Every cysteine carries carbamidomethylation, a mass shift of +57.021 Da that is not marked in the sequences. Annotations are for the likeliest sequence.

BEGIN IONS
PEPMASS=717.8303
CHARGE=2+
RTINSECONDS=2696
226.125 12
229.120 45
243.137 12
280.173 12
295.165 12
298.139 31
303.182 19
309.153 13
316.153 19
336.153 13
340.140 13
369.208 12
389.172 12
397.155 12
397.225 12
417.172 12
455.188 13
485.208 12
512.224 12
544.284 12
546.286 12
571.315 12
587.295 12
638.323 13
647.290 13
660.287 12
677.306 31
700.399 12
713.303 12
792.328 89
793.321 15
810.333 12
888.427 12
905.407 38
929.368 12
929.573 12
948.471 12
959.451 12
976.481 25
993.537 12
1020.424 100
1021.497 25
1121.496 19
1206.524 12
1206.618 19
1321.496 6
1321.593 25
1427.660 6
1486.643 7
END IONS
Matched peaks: y2 +QR = 303.18, y5 +MEN = 677.31, y6 +D = 792.33, y7 +L = 905.41, y8 +D = 1020.42, y10 +SV = 1206.52, y11 +D = 1321.59, b2 +LD = 229.12, b3 +S = 316.15, y5-NH3 = 660.29, b3-H2O = 298.14
Call: LDSVDLDMENQR 99%
Modified residues: none
Theoretical neutral mass: 1433.6457 Da
Error: +0.3 ppm
Share of listed intensity explained: 46%
Bond coverage: 8 of 11
Measured neutral mass: 1433.646 Da

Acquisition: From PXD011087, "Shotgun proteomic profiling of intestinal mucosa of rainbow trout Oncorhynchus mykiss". The analysed material came from Oncorhynchus mykiss. The proteins underwent trypsin digestion. The measurements were made on TripleTOF 5600.